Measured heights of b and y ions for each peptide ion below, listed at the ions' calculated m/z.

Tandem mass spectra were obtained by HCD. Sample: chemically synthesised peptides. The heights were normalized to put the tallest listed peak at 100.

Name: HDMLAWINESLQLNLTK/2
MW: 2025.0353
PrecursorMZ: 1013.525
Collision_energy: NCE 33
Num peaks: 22
147.113 27 y1
248.160 27 y2
253.093 100 b2
361.245 11 y3
384.134 61 b3
475.287 22 y4
497.218 35 b4
568.255 46 b5
588.372 11 y5
716.430 11 y6
754.334 35 b6
776.385 7 b13^2+
829.514 7 y7
867.418 23 b7
916.546 13 y8
1045.589 7 y9
1159.632 27 y10
1197.536 15 b10
1272.716 10 y11
1310.620 7 b11
1458.795 19 y12
1529.832 13 y13

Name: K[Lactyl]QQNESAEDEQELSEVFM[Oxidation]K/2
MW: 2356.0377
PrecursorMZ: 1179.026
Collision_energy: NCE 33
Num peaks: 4
329.182 92 b2
441.217 100 y3
457.241 68 b3
858.395 80 b7

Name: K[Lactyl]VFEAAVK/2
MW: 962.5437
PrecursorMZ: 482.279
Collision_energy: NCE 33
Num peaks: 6
147.113 16 y1
246.181 21 y2
300.192 100 b2
388.255 12 y4
447.260 38 b3
576.303 60 b4

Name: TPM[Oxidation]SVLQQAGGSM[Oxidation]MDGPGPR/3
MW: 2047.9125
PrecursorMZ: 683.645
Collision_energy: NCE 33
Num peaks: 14
175.119 100 y1
199.108 15 b2
272.172 22 y2
426.246 15 y4
433.175 38 b4
483.267 99 y5
532.244 49 b5
598.294 45 y6
645.328 54 b6
729.335 55 y7
773.386 28 b7
925.913 31 y18^2+
1077.445 53 y11
1148.482 23 y12